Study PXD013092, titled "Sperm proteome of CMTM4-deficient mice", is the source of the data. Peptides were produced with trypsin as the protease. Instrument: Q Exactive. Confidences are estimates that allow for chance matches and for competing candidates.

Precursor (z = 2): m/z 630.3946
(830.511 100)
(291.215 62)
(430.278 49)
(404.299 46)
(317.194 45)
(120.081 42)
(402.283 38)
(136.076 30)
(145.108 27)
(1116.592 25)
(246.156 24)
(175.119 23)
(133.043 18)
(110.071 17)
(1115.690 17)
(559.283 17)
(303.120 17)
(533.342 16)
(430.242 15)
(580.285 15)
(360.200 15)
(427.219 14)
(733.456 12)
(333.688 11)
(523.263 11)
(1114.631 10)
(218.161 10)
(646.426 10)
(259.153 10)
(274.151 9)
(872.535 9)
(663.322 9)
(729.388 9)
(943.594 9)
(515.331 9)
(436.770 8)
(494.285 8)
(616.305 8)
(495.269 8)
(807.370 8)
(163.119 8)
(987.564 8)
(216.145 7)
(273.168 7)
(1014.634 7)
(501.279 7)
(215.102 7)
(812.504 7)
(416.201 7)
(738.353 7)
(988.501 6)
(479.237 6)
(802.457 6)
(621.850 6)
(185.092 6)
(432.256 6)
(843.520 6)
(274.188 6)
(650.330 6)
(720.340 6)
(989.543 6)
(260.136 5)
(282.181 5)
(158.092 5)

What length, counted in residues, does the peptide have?
Peptide length = 9 residues.

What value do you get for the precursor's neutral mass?
It is 1258.775 Da, since (m/z − 1.00728) × 2 gives that value.

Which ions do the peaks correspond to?
291.215: y1; 404.299: y2; 533.342: y3; 646.426: y4; 733.456: y5; 830.511: y6; 943.594: y7; 1014.634: y8; 246.156: b1; 317.194: b2; 430.278: b3; 274.188: y1-17; 515.331: y3-18; 812.504: y6-18; 218.161: a1; 402.283: a3; 185.092: internal PS; 282.181: internal ALP; 427.219: internal PSLE; 145.108: whole tag

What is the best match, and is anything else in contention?
[iTRAQ4plex]-TALPSLELK[iTRAQ4plex] 0.99

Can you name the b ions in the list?
b1, b2 and b3.

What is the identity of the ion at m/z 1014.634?
You are looking at y8 at m/z 1014.634, which corresponds to the last 8 residues (ALPSLELK), charge 1+.

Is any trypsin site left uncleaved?
None.

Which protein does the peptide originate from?
ATP synthase subunit s, mitochondrial (Dmac2l, Q9CRA7), residues 188 to 196.